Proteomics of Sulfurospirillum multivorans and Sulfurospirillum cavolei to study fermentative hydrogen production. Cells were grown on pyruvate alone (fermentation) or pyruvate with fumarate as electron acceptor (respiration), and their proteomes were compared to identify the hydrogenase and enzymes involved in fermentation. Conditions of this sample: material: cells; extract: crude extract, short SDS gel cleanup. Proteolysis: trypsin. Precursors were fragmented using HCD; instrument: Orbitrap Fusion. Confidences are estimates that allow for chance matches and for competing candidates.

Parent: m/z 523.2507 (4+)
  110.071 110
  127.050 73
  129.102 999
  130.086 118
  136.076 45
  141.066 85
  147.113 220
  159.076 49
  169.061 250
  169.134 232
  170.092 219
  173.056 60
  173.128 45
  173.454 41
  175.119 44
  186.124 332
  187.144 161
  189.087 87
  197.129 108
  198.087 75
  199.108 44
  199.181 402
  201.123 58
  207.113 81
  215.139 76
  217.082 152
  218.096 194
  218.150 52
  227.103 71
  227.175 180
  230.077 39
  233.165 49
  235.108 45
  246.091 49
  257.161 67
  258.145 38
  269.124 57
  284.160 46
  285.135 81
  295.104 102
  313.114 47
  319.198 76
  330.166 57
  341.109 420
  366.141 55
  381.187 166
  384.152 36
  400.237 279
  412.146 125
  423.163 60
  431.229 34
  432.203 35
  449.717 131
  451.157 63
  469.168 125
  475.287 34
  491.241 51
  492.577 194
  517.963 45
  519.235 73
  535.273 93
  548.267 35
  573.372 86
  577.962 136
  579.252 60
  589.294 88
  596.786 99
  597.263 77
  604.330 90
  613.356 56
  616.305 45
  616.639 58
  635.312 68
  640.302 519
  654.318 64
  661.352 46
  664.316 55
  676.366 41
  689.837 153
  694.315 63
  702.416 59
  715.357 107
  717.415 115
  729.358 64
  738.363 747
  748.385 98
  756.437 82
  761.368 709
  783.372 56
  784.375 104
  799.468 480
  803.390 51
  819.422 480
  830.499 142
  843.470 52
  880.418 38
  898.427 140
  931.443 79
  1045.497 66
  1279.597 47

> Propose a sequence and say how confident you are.
EGGDAGKPVSFFHPESETAK
Certainty: secure
Lower-ranked matches: none found

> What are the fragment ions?
147.11 (y(1)), 218.15 (y(2)), 319.20 (y(3)), 535.27 (y(5)), 664.32 (y(6)), 761.37 (y(7)), 381.19 (y(7)++), 1279.60 (y(11)), 640.30 (y(11)++), 689.84 (y(12)++), 738.36 (y(13)++), 492.58 (y(13)+++), 577.96 (y(16)+++), 616.31 (y(17)+++), 635.31 (y(18)+++), 654.32 (y(19)+++), 898.43 (b(10)), 449.72 (b(10)++), 1045.50 (b(11)), 596.79 (b(12)++), 129.10 (y(1)-H2O), 130.09 (y(1)-NH3), 201.12 (y(2)-NH3), 729.36 (y(13)-H2O++), 169.06 (b(2)-H2O), 341.11 (b(4)-H2O), 412.15 (b(5)-H2O), 469.17 (b(6)-H2O), 597.26 (b(7)-H2O), 694.32 (b(8)-H2O), 880.42 (b(10)-H2O), 159.08 (a(2)), 169.13 (internal-PV-CO), 173.06 (internal-GD), 186.12 (internal-GK), 189.09 (internal-ES-CO), 197.13 (internal-PV), 199.11 (internal-PE-CO), 207.11 (internal-SF-CO), 217.08 (internal-ES), 227.10 (internal-PE), 230.08 (internal-GGD), 235.11 (internal-SF), 257.16 (internal-AGK), 284.16 (internal-PVS), 285.14 (internal-FH), 431.23 (internal-PVSF), 432.20 (internal-FFH), 519.24 (internal-SFFH), 715.36 (internal-PVSFFH), 110.07 (immonium H), 616.64 (y(17)+++ 13C)